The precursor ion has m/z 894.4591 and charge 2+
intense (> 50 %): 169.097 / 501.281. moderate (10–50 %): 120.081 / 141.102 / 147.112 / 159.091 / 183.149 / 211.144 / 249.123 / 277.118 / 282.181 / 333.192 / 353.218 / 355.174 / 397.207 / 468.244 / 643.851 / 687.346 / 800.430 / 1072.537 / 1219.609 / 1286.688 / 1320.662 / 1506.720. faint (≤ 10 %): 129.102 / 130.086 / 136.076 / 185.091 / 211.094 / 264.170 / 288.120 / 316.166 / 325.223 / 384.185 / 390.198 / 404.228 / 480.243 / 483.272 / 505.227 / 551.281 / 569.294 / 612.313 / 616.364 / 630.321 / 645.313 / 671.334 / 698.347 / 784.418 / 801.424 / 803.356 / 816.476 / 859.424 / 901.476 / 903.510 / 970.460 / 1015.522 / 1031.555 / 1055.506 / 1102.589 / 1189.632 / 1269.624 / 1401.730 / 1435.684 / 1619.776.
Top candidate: APLADTFGNTLGEPAWK, about even / APLADTFGNTIGEPAWK, about even
The sequence fits with Ile and with Leu.
Neutral mass: 1786.904 Da
Peak labels (top candidate): 120.081 is imm F | 129.102 is y1-H2O+ | 130.086 is y1-NH3+ | 141.102 is a2+ | 147.112 is y1+ | 159.091 is imm W | 169.097 is b2+ | 183.149 is internal-PL-CO | 211.144 is internal-PL | 249.123 is internal-TF | 264.170 is b3-H2O+ | 282.181 is b3+ | 288.120 is internal-ADT | 316.166 is y2-NH3+ | 325.223 is a4+ | 333.192 is y2+ | 353.218 is b4+ | 355.174 is internal-PAW | 397.207 is internal-PLAD | 404.228 is y3+ | 468.244 is b5+ | 483.272 is y4-H2O+ | 501.281 is y4+ | 551.281 is b6-H2O+ | 569.294 is b6+ | 612.313 is y5-H2O+ | 630.321 is y5+ | 687.346 is y6+ | 698.347 is b7-H2O+ | 800.430 is y7+ | 901.476 is y8+ | 970.460 is b10-H2O+ | 1015.522 is y9+ | 1055.506 is y10-NH3+ | 1072.537 is y10+ | 1219.609 is y11+ | 1320.662 is y12+ | 1435.684 is y13+ | 1506.720 is y14+

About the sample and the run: The protease used was trypsin. Tandem mass spectra were obtained on Q Exactive by means of HCD fragmentation.